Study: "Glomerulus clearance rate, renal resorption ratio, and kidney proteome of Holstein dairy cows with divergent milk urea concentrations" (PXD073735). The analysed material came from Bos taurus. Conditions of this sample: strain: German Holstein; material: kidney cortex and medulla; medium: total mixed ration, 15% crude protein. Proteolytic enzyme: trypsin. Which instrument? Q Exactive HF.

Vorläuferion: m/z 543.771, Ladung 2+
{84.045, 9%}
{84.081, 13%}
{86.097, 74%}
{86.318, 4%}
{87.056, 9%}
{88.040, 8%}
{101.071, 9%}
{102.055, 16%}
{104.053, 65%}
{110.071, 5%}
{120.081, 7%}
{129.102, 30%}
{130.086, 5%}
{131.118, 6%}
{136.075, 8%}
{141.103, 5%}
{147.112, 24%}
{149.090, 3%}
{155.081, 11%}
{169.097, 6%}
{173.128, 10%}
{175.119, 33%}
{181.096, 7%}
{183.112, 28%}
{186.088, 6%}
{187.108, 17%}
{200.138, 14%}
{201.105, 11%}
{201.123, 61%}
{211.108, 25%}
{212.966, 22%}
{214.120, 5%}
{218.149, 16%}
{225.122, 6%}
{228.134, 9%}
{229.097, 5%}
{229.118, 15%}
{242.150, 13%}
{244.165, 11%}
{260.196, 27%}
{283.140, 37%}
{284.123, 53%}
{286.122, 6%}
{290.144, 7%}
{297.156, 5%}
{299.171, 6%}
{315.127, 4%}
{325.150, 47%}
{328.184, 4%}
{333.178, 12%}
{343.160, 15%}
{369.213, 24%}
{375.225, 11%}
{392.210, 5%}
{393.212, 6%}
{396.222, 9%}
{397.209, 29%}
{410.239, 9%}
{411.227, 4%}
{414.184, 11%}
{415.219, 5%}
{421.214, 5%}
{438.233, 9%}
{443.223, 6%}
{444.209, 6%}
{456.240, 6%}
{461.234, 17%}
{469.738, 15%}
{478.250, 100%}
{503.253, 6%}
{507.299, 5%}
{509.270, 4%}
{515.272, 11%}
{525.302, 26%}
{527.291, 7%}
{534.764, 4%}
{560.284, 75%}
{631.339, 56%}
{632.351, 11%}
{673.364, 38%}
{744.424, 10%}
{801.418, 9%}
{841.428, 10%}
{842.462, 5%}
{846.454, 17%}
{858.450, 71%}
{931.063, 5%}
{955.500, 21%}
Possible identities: {"MPGQLGNVDR": 0.99}
PTMs: none; Cleavages seen: 8 of 9; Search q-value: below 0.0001; Protein match: Large ribosomal subunit protein uL3m (MRPL3, Q3ZBX6); Protein positions: 257-266; Species: Bos taurus; Order not shown by the fragments: N7-V8
Assignments: 84.045 (imm(Q-NH3)), 86.097 (imm(L/I)), 87.056 (imm(N)), 88.040 (imm(D)), 101.071 (imm(Q)), 104.053 (imm(M)), 175.119 (y1), 201.105 (a2), 229.097 (b2), 283.140 (internal-PGQ), 286.122 (b3), 290.144 (y2), 299.171 (internal-GQL), 328.184 (y6-H2O(2+)), 392.210 (y7-H2O(2+)), 396.222 (internal-PGQL), 414.184 (b4), 421.214 (y8-NH3(2+)), 469.738 (y9-NH3(2+)), 478.250 (y9(2+)), 503.253 (y4), 534.764 (parent-H2O(2+)), 560.284 (y5), 673.364 (y6), 801.418 (y7), 841.428 (y8-NH3), 858.450 (y8), 955.500 (y9)
Probable second peptide in the scan: EVNLAVQDAK/2 at m/z 543.79, with 147.112 (y1), 218.149 (y2), 229.118 (b2), 333.178 (y3), 343.160 (b3), 461.234 (y4), 631.339 (y6), 744.424 (y7)